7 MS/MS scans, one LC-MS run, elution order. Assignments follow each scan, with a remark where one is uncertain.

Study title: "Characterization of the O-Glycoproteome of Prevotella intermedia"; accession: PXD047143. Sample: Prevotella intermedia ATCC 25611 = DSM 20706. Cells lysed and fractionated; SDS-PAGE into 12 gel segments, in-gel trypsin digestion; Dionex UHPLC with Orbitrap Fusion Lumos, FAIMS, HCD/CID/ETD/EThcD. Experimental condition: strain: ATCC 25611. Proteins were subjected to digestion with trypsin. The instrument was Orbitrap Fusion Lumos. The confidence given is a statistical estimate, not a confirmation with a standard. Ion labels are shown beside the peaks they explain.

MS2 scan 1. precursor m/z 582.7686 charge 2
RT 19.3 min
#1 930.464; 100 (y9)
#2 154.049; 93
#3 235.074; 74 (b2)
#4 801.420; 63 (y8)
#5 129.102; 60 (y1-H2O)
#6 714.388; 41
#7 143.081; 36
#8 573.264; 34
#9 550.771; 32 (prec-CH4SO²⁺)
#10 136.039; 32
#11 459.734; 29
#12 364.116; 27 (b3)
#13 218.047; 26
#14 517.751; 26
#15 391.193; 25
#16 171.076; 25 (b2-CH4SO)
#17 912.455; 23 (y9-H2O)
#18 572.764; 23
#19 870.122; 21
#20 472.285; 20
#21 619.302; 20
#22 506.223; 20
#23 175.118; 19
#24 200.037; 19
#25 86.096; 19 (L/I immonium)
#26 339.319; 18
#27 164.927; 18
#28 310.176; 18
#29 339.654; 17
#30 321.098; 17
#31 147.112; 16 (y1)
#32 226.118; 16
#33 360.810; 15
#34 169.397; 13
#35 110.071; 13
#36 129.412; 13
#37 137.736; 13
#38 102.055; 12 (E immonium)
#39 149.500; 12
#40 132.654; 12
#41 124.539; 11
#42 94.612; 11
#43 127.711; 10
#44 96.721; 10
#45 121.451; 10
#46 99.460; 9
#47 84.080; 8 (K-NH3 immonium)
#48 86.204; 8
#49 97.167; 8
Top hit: SM[+15.9949]ENGANANLK (good, 90%)
Formula: C45H77N15O19S; Mass error: -1.2 ppm; Share of listed intensity explained: 38%; From protein: Flagellar motor protein MotA (CTI16_01985, A0AAJ3VBR5); Organism: Prevotella intermedia

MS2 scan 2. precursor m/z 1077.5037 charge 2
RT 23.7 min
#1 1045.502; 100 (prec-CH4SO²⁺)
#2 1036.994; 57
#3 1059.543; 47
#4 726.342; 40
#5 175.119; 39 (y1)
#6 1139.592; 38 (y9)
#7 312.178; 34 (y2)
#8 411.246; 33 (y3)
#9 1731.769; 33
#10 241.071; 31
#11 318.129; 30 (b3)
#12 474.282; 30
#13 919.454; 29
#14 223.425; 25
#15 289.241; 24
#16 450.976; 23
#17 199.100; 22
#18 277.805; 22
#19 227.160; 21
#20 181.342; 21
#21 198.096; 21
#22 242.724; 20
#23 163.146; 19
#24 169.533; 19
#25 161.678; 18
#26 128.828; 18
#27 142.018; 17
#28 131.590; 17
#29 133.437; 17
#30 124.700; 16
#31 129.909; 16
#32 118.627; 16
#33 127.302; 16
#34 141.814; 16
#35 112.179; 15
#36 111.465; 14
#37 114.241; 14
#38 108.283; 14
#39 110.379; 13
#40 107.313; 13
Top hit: STEIEGHNM[+15.9949]HTEYVVVHR (good, 90%)
Formula: C91H140N28O31S; Mass error: -1.5 ppm; Share of listed intensity explained: 27%

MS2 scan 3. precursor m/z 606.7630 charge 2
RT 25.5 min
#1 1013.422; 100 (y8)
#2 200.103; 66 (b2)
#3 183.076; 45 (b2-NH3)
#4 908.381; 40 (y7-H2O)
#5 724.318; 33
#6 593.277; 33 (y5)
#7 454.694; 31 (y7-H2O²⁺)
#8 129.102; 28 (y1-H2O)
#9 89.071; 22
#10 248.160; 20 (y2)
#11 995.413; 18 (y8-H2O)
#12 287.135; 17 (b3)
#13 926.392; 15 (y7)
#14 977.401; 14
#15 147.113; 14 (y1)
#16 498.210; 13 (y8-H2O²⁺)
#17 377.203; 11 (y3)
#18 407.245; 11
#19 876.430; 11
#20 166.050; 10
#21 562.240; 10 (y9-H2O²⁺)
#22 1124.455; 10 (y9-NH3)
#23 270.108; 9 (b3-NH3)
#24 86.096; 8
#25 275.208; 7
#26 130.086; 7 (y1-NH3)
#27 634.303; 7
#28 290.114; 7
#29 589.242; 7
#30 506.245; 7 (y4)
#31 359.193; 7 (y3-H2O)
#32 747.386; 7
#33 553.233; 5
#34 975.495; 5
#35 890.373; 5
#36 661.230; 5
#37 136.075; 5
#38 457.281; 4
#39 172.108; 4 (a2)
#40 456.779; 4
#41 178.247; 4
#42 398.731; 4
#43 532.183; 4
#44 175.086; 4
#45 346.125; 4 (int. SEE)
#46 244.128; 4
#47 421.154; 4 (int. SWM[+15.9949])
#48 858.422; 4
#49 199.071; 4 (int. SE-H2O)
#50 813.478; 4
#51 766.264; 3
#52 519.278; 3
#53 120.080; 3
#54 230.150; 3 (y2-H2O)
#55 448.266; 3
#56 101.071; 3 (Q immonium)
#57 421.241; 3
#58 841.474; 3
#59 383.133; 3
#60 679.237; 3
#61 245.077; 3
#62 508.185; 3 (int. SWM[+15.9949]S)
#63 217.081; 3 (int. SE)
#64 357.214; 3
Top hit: AQSWM[+15.9949]SEETK (good, 95%); else AQSW[+15.9949]MSEETK (speculative, 5%)
Formula: C50H77N13O20S; Mass error: -1.2 ppm; Share of listed intensity explained: 69%

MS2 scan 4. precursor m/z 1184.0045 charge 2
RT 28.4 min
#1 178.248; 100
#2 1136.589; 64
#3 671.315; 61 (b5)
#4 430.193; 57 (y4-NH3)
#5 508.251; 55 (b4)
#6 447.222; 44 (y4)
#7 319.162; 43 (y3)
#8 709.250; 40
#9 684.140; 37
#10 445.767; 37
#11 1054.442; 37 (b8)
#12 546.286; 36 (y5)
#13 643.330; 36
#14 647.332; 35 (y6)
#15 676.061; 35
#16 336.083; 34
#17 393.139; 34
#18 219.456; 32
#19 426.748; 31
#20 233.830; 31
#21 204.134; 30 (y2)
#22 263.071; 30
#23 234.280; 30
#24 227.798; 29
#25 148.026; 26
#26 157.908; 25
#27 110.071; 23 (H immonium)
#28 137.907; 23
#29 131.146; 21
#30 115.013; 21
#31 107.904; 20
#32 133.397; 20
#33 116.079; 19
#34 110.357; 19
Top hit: LEQHYHDMQDM[+15.9949]EFTVQDGK (fair, 80%); else LEQHYHDM[+15.9949]QDMEFTVQDGK (speculative, 10%)

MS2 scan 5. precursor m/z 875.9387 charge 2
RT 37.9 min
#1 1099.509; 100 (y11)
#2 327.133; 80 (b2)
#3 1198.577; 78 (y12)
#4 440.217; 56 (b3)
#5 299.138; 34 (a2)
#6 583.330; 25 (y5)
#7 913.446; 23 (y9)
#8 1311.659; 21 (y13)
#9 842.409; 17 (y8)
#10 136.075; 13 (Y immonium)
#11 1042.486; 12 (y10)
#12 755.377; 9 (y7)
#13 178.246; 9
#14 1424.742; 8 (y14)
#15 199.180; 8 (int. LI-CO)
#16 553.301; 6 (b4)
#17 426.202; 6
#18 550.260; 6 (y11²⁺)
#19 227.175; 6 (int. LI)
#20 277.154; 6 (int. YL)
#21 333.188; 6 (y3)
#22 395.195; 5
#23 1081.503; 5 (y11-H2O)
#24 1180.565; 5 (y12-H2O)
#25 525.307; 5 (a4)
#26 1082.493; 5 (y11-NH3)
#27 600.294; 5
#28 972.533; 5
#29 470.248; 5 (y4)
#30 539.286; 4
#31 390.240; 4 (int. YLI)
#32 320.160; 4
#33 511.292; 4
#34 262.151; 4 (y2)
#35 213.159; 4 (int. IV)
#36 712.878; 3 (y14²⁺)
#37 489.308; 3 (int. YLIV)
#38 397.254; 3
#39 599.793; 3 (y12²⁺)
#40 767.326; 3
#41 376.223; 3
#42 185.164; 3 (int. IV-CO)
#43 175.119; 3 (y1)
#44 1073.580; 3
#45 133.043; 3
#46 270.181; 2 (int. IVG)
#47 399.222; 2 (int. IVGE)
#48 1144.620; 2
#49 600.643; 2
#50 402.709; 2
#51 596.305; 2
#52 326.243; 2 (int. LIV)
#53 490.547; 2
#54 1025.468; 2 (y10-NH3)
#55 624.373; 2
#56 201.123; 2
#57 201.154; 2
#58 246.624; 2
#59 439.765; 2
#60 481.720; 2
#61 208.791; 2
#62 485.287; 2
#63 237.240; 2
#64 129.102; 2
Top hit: YYLIVGEASGDLHASR (firm, 99%)
Formula: C78H119N21O25; Mass error: -3.3 ppm; Share of listed intensity explained: 87%

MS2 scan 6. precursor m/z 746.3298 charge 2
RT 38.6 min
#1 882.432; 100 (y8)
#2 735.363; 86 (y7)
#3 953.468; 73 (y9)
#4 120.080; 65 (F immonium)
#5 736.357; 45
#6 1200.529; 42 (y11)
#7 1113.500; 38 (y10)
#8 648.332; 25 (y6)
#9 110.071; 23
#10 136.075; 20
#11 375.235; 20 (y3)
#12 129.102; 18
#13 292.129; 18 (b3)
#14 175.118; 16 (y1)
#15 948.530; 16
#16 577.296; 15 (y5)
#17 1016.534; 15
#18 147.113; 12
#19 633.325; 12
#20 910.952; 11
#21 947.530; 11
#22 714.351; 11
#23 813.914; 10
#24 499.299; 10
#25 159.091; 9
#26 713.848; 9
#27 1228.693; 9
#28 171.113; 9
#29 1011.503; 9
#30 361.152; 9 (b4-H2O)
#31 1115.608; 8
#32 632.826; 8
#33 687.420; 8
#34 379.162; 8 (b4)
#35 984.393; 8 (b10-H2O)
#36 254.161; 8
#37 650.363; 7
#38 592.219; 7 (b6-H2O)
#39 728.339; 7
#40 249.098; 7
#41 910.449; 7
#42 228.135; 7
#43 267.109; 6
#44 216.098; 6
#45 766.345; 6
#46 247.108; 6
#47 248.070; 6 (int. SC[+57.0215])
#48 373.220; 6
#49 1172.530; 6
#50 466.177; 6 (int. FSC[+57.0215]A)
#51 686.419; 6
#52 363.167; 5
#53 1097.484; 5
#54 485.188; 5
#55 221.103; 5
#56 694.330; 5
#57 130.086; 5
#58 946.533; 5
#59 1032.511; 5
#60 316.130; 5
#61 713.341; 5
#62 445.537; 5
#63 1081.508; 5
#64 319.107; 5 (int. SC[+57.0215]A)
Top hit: SGFSC[+57.0215]AFSASDSLR (firm, 99%)
Formula: C62H94N18O23S; Mass error: -0.6 ppm; Share of listed intensity explained: 56%; From protein: 5'-nucleotidase SurE (surE, A0A1P8JMH6); Organism: Prevotella intermedia

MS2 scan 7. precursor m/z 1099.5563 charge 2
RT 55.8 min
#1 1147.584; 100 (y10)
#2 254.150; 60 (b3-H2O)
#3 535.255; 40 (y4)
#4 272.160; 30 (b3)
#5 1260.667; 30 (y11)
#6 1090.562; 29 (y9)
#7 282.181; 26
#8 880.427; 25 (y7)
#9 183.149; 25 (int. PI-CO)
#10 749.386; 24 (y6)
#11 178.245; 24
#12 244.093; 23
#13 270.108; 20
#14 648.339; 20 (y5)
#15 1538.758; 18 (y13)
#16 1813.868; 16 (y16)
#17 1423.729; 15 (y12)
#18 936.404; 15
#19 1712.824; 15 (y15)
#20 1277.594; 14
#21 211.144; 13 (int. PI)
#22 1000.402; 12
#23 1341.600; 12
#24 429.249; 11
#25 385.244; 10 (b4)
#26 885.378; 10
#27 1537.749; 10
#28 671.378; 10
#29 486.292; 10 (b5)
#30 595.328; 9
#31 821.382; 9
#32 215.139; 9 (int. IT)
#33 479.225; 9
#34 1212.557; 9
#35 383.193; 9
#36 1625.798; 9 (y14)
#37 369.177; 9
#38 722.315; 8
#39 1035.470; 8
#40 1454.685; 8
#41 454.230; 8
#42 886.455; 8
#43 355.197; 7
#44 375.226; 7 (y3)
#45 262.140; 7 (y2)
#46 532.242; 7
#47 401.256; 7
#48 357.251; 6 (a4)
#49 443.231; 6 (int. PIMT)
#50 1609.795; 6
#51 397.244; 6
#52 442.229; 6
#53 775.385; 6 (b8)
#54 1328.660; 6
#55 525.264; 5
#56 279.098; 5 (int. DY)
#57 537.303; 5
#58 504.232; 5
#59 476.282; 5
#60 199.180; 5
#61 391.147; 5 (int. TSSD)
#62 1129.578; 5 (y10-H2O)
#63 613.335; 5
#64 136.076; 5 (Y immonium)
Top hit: ASIITSSDYIGPIMTLC[+57.0215]LDK (firm, 99%)
Formula: C96H160N22O32S2; Mass error: -1.4 ppm; Share of listed intensity explained: 61%; From protein: Elongation factor 4 (lepA, A0A2G9IG88); Organism: Prevotella intermedia
Likely interfering peptide: GDAAPIAFIELVDYNENM[+15.9949]AK (2+), giving b3 244.093, y4 479.225, b6 525.264, y6 722.315, y7 885.378, y8 1000.402, y10 1212.557, y11 1341.600, y12 1454.685